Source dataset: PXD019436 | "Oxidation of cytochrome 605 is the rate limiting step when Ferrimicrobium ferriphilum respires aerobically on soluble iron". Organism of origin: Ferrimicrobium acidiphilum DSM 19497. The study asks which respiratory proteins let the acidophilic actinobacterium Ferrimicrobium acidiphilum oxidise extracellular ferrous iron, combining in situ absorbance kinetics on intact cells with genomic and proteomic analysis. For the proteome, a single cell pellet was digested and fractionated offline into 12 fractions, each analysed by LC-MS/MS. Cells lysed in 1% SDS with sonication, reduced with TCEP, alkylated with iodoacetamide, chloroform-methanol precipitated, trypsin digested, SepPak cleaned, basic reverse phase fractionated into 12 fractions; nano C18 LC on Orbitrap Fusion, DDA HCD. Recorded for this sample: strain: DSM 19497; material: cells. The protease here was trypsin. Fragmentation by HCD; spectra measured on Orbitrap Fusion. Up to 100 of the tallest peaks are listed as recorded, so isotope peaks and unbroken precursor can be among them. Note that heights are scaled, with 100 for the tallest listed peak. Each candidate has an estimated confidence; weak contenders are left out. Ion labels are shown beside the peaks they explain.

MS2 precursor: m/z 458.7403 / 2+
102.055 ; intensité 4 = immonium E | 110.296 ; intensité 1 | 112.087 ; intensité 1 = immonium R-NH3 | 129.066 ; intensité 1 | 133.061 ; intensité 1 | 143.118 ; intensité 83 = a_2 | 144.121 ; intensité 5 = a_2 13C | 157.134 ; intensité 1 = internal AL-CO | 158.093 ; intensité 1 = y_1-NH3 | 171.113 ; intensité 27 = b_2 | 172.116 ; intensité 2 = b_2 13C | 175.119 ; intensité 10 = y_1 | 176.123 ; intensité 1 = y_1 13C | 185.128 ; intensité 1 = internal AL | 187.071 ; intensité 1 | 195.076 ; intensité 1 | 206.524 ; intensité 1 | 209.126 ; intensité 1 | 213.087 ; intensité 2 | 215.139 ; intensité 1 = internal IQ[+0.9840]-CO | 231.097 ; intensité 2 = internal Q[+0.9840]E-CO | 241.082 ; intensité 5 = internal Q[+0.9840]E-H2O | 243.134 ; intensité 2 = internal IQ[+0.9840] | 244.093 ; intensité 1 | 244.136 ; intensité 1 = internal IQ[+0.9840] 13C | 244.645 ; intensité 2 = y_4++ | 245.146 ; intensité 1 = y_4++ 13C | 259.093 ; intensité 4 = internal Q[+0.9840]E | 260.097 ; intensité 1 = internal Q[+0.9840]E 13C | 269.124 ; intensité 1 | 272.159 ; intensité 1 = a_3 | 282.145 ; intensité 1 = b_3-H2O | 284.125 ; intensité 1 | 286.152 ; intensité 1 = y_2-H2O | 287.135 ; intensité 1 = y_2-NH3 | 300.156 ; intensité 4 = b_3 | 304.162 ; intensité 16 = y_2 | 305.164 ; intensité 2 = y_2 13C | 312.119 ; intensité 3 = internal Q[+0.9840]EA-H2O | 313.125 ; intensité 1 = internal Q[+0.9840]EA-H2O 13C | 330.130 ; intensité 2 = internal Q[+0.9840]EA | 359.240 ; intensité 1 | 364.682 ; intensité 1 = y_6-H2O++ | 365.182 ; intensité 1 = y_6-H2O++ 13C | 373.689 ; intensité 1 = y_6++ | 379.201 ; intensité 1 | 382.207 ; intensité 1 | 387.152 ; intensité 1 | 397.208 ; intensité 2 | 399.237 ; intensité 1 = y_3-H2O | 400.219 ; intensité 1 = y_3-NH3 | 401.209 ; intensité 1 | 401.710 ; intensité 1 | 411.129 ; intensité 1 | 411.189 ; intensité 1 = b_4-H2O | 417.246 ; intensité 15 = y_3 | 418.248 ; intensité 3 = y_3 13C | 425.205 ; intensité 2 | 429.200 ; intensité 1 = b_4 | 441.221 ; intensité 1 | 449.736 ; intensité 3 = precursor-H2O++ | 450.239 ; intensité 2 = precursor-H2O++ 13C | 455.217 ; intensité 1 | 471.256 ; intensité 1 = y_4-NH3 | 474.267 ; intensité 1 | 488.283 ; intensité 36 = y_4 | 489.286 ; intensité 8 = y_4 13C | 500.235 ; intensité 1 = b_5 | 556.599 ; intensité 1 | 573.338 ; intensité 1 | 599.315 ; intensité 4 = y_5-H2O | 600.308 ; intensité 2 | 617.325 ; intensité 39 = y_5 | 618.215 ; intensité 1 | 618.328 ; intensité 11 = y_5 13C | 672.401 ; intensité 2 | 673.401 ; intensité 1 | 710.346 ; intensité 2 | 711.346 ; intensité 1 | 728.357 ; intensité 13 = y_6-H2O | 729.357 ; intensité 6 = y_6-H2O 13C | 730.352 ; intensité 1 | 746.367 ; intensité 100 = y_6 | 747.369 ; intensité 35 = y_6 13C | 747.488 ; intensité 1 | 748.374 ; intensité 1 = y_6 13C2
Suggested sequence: GIQ[+0.9840]EALER [99%]
Molecular formula: C38H65N11O15 | Cleavages seen: 6 of 7 | Protein: Succinate--CoA ligase [ADP-forming] subunit beta (sucC, A0A0D8FTE7) | Protein positions: 323-330 | Species: Ferrimicrobium acidiphilum | Precursor neutral mass: 915.466 Da | Order not shown by the fragments: G1-I2